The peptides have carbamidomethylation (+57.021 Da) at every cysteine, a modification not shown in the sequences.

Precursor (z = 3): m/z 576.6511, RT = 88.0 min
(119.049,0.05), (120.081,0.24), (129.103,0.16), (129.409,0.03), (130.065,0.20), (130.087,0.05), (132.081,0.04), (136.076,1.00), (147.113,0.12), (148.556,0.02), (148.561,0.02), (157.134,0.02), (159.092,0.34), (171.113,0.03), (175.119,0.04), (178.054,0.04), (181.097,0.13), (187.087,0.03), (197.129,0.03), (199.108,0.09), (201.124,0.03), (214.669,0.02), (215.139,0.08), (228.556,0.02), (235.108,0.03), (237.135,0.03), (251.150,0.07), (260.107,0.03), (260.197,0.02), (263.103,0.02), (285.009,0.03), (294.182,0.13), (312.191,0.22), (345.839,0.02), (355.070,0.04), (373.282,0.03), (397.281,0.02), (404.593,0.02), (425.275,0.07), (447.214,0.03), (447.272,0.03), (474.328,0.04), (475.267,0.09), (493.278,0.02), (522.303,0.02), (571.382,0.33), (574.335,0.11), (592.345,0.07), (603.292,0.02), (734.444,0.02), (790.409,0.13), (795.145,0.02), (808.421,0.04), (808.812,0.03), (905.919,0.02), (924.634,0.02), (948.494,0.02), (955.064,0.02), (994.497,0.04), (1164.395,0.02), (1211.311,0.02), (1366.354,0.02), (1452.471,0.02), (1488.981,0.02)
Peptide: ELLHVTDWYPTLIK (firm)
Theoretical neutral mass: 1726.9294 Da; Mass error: +1.2 ppm; Matched intensity: 72%; Cleavages seen: 9 of 13; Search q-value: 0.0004; Precursor neutral mass: 1726.931 Da; Order not fixed by the main ion series: E1-H4, T6-D7
Fragment matches: 147.113 (y_1); 260.197 (y_2); 373.282 (y_3); 474.328 (y_4); 571.382 (y_5); 734.444 (y_6); 493.278 (b_4); 592.345 (b_5); 808.421 (b_7); 994.497 (b_8); 129.103 (y_1-18); 130.087 (y_1-17); 475.267 (b_4-18); 574.335 (b_5-18); 790.409 (b_7-18); 215.139 (a_2); 171.113 (int PT-28); 181.097 (int PT-18); 199.108 (int PT); 201.124 (int VT); 237.135 (int HV); 251.150 (int LH); 294.182 (int PTL-18); 312.191 (int PTL); 425.275 (int PTLI); 136.076 (imm. Y); 159.092 (imm. W)

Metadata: Digestion of the proteins employed trypsin. The spectra were recorded on Q Exactive.